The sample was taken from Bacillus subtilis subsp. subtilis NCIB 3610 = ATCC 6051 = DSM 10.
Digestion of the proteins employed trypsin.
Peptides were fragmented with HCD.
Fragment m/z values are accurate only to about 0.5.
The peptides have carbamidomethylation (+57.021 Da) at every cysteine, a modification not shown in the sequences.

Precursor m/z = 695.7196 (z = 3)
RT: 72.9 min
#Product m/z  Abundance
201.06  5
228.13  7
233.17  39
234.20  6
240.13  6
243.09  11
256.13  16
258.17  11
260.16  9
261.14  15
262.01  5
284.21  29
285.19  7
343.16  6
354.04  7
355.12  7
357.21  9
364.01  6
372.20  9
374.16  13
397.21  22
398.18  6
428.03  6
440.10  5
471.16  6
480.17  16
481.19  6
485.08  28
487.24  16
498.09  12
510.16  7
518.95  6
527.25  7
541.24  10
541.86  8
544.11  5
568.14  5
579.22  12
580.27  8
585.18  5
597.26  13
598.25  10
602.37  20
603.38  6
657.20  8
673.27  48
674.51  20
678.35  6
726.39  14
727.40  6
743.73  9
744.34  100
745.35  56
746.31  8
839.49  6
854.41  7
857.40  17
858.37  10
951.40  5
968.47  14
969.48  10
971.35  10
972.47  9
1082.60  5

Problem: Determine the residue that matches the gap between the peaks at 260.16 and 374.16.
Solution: The interval measures 114.00 and matches asparagine (N), residue mass 114.04.

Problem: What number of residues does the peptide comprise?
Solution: 18 residues.

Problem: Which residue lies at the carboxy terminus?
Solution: K (lysine).

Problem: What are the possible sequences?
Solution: LFPWLTVEQNIAADLNLK
Assignment confidence: high

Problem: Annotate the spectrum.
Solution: 744.34 = y7, 745.35 = y7 13C, 673.27 = y6, 233.17 = a2, 602.37 = y5, 857.40 = y8 or b7, 487.24 = y4, 261.14 = b2, 726.39 = y7-H2O, 968.47 = b8-H2O, 374.16 = y3, 243.09 = b2-H2O or y2-NH3, 969.48 = b8-H2O 13C, 541.24 = y10-H2O^2, 971.35 = y9, 357.21 = y3-NH3, 260.16 = y2, 657.20 = b5, 603.38 = y5 13C, 544.11 = b4